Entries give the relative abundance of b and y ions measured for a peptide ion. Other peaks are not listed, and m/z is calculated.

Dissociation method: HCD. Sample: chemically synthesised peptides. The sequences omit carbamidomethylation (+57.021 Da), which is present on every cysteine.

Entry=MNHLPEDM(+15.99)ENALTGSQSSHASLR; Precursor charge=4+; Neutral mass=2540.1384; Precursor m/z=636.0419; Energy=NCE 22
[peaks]
<565.781, 100> "y11++"
<622.323, 85> "y12++"
<649.761, 46> "b11++"
<515.257, 39> "y10++"
<657.842, 37> "y13++"
<714.863, 22> "y14++"
<614.242, 21> "b10++"
<706.303, 12> "b12++"
<682.645, 11> "y19+++"
<496.234, 10> "b4"
<557.221, 10> "b9++"
<492.699, 9> "b8++"
<779.384, 8> "y15++"
<756.827, 5> "b13++"
<568.937, 4> "y16+++"
<486.746, 4> "y9++"
<415.218, 4> "y12+++"
<383.150, 3> "b3"
<722.329, 3> "b6"
<837.356, 3> "b7"
<419.182, 3> "b7++"
<607.279, 3> "y17+++"
<476.911, 3> "y14+++"
<1298.514, 2> "b11"
<984.391, 2> "b8"
<1113.434, 2> "b9"
<377.523, 2> "y11+++"
<720.339, 2> "y20+++"
<446.272, 2> "y4"
<519.925, 2> "y15+++"
<852.902, 1> "y16++"
<593.286, 1> "b5"
<583.331, 1> "y5"
<361.668, 1> "b6++"
<175.119, 1> "y1"
<375.235, 1> "y3"
<670.363, 1> "y6"
<1130.555, 1> "y11"
<885.454, 1> "y8"
<766.026, 1> "y21+++"
<699.298, 1> "b19+++"
<246.091, 1> "b2"
<910.416, 1> "y17++"
<443.230, 1> "y8++"

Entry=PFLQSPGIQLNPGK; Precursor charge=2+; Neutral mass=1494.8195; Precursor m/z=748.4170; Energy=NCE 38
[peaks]
<245.128, 100> "b2"
<301.187, 76> "y3"
<358.213, 27> "b3"
<923.531, 22> "y9"
<415.230, 21> "y4"
<204.134, 19> "y2"
<147.113, 12> "y1"
<1010.563, 10> "y10"
<486.271, 9> "b4"
<528.314, 9> "y5"
<656.373, 8> "y6"
<573.303, 6> "b5"
<727.377, 5> "b7"
<826.478, 4> "y8"
<462.269, 4> "y9++"
<1251.706, 3> "y12"
<968.520, 3> "b9"
<769.457, 2> "y7"
<840.461, 2> "b8"
<1138.621, 2> "y11"

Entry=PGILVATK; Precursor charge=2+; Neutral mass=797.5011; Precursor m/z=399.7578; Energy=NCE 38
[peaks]
<155.081, 100> "b2"
<268.166, 67> "b3"
<319.198, 63> "y3"
<248.160, 58> "y2"
<147.113, 49> "y1"
<418.266, 35> "y4"
<381.250, 34> "b4"
<701.456, 25> "y7"
<531.350, 22> "y5"
<480.318, 10> "b5"
<644.434, 6> "y6"
<551.355, 2> "b6"

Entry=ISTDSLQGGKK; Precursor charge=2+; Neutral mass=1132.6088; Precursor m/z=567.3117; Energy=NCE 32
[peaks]
<510.770, 100> "y10++"
<933.500, 79> "y9"
<1020.532, 70> "y10"
<467.254, 58> "y9++"
<201.123, 54> "b2"
<832.452, 39> "y8"
<717.425, 37> "y7"
<147.113, 31> "y1"
<389.251, 23> "y4"
<630.393, 15> "y6"
<517.309, 14> "y5"
<617.314, 7> "b6"
<359.216, 6> "y7++"
<504.230, 5> "b5"
<416.730, 5> "y8++"

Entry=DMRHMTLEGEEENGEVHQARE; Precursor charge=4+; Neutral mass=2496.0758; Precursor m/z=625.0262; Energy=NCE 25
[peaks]
<742.324, 100> "y13++"
<507.728, 74> "b8++"
<806.845, 60> "y14++"
<386.665, 48> "b6++"
<649.292, 38> "y11++"
<443.207, 28> "b7++"
<640.316, 23> "y5"
<863.387, 23> "y15++"
<600.760, 23> "b10++"
<540.235, 19> "b4"
<584.771, 19> "y10++"
<503.257, 16> "y4"
<713.813, 15> "y12++"
<370.196, 15> "y6++"
<520.249, 15> "y9++"
<665.282, 13> "b11++"
<536.239, 13> "b9++"
<320.662, 13> "y5++"
<772.323, 13> "b6"
<879.857, 11> "b15++"
<671.275, 10> "b5"
<148.060, 10> "y1"
<913.911, 9> "y16++"
<885.407, 9> "b7"
<375.199, 9> "y3"
<575.927, 9> "y15+++"
<336.141, 8> "b5++"
<729.803, 7> "b12++"
<463.228, 7> "y8++"
<739.385, 6> "y6"
<925.449, 5> "y8"
<1014.450, 4> "b8"
<751.010, 4> "y19+++"
<929.391, 4> "b16++"
<609.610, 3> "y16+++"
<495.218, 3> "y13+++"
<538.233, 3> "y14+++"
<270.621, 3> "b4++"

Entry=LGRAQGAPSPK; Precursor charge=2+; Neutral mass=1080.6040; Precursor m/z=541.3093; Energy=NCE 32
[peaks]
<244.166, 100> "y2"
<838.453, 89> "b9"
<654.368, 51> "b7"
<428.250, 17> "y4"
<526.310, 13> "b5"
<147.113, 12> "y1"
<376.214, 6> "b8++"
<331.198, 6> "y3"
<556.309, 5> "y6"
<327.214, 4> "b3"
<583.331, 4> "b6"
<751.421, 4> "b8"
<755.405, 4> "y8"
<327.688, 3> "b7++"
<419.730, 3> "b9++"
<468.257, 2> "b10++"
<171.113, 2> "b2"

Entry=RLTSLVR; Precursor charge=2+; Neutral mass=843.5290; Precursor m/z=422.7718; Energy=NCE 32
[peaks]
<175.119, 100> "y1"
<571.356, 62> "b5"
<688.435, 37> "y6"
<575.351, 33> "y5"
<670.425, 31> "b6"
<458.272, 21> "b4"
<474.303, 8> "y4"
<387.271, 2> "y3"
<274.187, 2> "y2"
<371.240, 2> "b3"
<270.192, 1> "b2"

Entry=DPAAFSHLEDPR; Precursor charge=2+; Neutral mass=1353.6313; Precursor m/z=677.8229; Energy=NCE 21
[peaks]
<272.172, 100> "y2"
<1083.474, 86> "b10"
<620.309, 17> "y11++"
<968.447, 8> "b9"
<853.416, 3> "y7"
<1000.485, 3> "y8"
<629.325, 1> "y5"
<355.161, 1> "b4"
<766.384, 1> "y6"
<839.405, 1> "b8"
<284.124, 1> "b3"
<502.230, 1> "b5"

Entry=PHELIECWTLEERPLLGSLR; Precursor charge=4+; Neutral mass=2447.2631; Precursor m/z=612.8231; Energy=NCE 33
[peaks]
<692.401, 100> "y12++"
<641.878, 81> "y11++"
<585.336, 52> "y10++"
<785.441, 34> "y13++"
<520.814, 28> "y9++"
<477.246, 22> "b4"
<590.330, 19> "b5"
<235.119, 17> "b2"
<879.403, 16> "b7"
<719.372, 16> "b6"
<865.456, 11> "y14++"
<364.162, 11> "b3"
<456.293, 8> "y8++"
<755.477, 7> "y7"
<175.119, 6> "y1"
<432.257, 5> "y4"
<929.978, 4> "y15++"
<360.190, 3> "b6++"
<440.205, 3> "b7++"
<545.341, 3> "y5"
<1065.482, 3> "b8"
<577.307, 2> "y14+++"
<583.769, 2> "b9++"
<428.254, 2> "y11+++"
<738.724, 2> "y18+++"
<533.245, 1> "b8++"
<1166.530, 1> "b9"
<378.242, 1> "y7++"
<375.235, 1> "y3"
<288.203, 1> "y2"

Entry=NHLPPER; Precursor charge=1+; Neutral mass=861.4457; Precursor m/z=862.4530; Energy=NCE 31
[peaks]
<498.267, 100> "y4"
<365.193, 78> "b3"
<175.119, 44> "y1"
<688.341, 34> "b6"
<611.351, 32> "y5"
<252.109, 28> "b2"

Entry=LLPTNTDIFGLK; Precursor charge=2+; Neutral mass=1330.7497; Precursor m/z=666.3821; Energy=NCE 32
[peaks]
<553.298, 100> "y10++"
<1105.589, 31> "y10"
<907.488, 29> "y8"
<1008.536, 27> "y9"
<227.175, 11> "b2"
<464.287, 11> "y4"
<793.445, 9> "y7"
<577.371, 9> "y5"
<317.218, 7> "y3"
<147.113, 7> "y1"
<692.398, 6> "y6"
<609.840, 3> "y11++"
<260.197, 2> "y2"
<504.772, 1> "y9++"
<1218.673, 1> "y11"
<454.248, 1> "y8++"
<324.228, 1> "b3"
<755.393, 1> "b7"
<1072.567, 1> "b10"
<425.276, 1> "b4"

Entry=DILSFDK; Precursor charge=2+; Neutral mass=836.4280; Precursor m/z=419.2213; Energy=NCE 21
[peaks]
<609.324, 100> "y5"
<229.118, 32> "b2"
<496.240, 27> "y4"
<409.208, 4> "y3"
<262.140, 3> "y2"
<342.202, 3> "b3"
<305.166, 3> "y5++"
<147.113, 1> "y1"
<361.708, 1> "y6++"
<429.234, 1> "b4"
<722.408, 1> "y6"